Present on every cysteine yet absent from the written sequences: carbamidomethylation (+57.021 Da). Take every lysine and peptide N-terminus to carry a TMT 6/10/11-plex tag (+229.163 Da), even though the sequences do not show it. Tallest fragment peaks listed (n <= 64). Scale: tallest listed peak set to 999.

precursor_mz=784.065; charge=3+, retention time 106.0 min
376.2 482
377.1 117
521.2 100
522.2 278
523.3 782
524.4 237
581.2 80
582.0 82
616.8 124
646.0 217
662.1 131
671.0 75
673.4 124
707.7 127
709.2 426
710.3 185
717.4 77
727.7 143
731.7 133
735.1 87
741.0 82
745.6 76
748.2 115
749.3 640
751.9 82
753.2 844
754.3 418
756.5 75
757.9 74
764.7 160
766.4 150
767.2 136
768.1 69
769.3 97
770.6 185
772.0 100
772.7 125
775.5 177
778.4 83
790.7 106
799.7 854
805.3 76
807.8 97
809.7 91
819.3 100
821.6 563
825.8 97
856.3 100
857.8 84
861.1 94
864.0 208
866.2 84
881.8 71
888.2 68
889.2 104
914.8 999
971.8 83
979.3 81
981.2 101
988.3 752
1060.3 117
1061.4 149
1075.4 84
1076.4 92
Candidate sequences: {"SDASYPPITDW[Dioxidation]FWFK": "long shot, 30%"}
Neutral mass: 2349.173 Da
Explained peaks: 376.2 (y1), 377.1 (y1 iso1), 523.3 (y2), 524.4 (y2 iso1), 581.2 (b9^2+), 646.0 (y7^2+), 709.2 (y3), 710.3 (y3 iso1), 753.2 (b5), 754.3 (b5 iso1), 799.7 (y10^2+), 821.6 (b12^2+), 856.3 (y4), 914.8 (b13^2+), 988.3 (b14^2+), 1060.3 (b8)

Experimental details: This sample is of Mus musculus origin. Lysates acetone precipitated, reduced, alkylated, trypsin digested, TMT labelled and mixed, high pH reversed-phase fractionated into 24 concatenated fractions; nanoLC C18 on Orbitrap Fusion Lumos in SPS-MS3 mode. Digestion was done with trypsin. For these spectra the fragmentation method was CID. Fragment masses are of low resolution, good to about 0.5 m/z.